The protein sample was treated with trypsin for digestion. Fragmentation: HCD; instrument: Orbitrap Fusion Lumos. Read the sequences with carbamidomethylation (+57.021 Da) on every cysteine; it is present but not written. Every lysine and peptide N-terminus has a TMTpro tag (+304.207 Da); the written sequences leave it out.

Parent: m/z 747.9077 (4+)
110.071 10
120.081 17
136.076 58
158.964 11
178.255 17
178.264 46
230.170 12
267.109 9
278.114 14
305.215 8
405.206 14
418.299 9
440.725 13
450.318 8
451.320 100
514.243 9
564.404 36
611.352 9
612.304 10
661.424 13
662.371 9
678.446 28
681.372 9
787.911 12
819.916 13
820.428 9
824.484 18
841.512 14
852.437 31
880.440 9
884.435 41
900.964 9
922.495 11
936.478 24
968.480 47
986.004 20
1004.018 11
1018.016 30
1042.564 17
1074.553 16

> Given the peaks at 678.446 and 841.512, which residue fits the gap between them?
The gap equals 163.066 and corresponds to tyrosine (Y), which has a residue mass of 163.063.

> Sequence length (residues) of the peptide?
Residue count: 20.

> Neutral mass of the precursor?
2987.602 Da, which is the difference m/z − 1.00728 multiplied by 4.

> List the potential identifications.
IEDM(ox)AM(ox)LTFLHEPAVLYNLK (99%)

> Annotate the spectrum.
110.071 = imm. H; 120.081 = imm. F; 136.076 = imm. Y; 267.109 = internal HE; 278.114 = internal YN; 305.215 = intact tag; 418.299 = b1; 451.320 = y1; 564.404 = y2; 661.424 = y3-NH3; 662.371 = b3; 678.446 = y3; 819.916 = b11(2+); 824.484 = y4-NH3; 841.512 = y4; 880.440 = b5; 884.435 = b12(2+); 968.480 = b14(2+); 1018.016 = b15(2+); 1074.553 = b16(2+)

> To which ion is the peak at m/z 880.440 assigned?
Peak at m/z 880.440, assigned b5: the first 5 residues (IEDMA), charge 1+.

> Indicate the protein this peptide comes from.
Myosin-6 (Myh6, Q02566), residues 87 to 106; the same sequence is also encoded elsewhere (other genes: 1).